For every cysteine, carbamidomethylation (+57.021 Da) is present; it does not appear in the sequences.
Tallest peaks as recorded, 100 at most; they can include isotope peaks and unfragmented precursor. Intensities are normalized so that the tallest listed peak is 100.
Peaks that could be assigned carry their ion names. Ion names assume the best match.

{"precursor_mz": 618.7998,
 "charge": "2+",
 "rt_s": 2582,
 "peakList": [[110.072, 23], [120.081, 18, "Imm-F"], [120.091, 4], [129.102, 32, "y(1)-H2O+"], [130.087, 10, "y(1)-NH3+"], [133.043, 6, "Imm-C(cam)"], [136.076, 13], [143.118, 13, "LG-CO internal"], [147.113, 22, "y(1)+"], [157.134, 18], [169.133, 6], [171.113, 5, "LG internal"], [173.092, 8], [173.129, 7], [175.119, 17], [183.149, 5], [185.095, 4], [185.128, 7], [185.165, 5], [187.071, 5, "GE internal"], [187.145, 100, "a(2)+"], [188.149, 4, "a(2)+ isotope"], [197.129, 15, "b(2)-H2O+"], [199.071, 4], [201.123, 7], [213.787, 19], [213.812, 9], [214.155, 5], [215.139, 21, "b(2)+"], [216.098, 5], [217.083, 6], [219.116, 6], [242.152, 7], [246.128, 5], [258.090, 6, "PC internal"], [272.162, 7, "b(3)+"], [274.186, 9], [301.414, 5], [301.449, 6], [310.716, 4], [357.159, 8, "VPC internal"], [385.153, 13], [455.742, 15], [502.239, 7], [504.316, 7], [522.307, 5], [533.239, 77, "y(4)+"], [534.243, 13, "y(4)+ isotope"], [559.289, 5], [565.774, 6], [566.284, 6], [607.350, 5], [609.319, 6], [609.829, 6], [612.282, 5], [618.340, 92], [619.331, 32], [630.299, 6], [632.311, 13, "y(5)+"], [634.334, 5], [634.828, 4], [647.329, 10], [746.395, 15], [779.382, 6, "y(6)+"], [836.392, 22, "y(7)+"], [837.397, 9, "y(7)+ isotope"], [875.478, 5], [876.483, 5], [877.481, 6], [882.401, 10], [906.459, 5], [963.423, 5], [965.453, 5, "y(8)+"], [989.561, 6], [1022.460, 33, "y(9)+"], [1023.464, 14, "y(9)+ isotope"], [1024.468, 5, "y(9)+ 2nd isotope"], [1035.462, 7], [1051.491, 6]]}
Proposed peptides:
- TLGEGFVPCEK (prob. 99%)
Modifications: only the fixed ones
Mass error: -0.5 ppm
Explained intensity: 48%
From protein: Valine--tRNA ligase (vars1, F1Q740)
Location: 966-976
Protein's organism: Danio rerio
Precursor neutral mass: 1235.585 Da
Stretches of unproven order: T1-L2, P8-E10

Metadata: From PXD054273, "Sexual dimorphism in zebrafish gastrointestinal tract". Biological source: Danio rerio. GI tract homogenized in 1% SDS with sonication; proteins run ~2 cm into 12% SDS-PAGE, in-gel reduction, alkylation and trypsin digestion; peptides extracted with formic acid/acetonitrile; label-free LC-MS/MS on Q Exactive HF. The sample: material: gastrointestinal tract. Digestion protease: trypsin. MS2 spectra: HCD, acquired on Q Exactive HF.